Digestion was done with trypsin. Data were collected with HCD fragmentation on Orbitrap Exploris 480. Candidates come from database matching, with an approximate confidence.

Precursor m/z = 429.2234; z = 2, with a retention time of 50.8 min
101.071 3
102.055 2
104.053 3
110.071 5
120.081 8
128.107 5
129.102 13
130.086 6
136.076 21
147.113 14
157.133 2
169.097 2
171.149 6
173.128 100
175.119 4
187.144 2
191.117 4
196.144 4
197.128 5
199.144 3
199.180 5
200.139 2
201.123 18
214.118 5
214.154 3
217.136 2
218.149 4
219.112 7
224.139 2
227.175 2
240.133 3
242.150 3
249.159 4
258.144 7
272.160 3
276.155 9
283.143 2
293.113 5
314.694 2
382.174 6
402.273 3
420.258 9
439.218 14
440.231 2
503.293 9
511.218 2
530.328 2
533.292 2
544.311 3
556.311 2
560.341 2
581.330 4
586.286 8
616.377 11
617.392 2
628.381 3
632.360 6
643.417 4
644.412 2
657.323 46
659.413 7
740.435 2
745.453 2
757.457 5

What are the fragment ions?
a2 at 173.128, y5 at 657.323, imm. Y at 136.076, b2 at 201.123, y1 at 147.113, y3 at 439.218, y1-H2O at 129.102, y2 at 276.155, imm. F at 120.081, y4 at 586.286, int(AF) at 219.112, y2-H2O at 258.144, y1-NH3 at 130.086, int(AFY) at 382.174, int(YE) at 293.113, int(AF-CO) at 191.117, b3 at 272.160, int(AFYE) at 511.218, imm. E at 102.055

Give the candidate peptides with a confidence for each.
SIAFYEK, confident, 98%

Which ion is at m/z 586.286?
Peak m/z 586.286 -> y4: the last 4 residues (FYEK), charge 1+.

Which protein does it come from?
Lactoylglutathione lyase (BT_1580, Q8A7E4, Bacteroides thetaiotaomicron), residues 20 to 26; it is shared, with other genes numbering 7.

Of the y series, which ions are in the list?
y1, y2, y3, y4 and y5.

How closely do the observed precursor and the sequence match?
Taking 429.2238 as the calculated m/z, the error equals -1.0 ppm.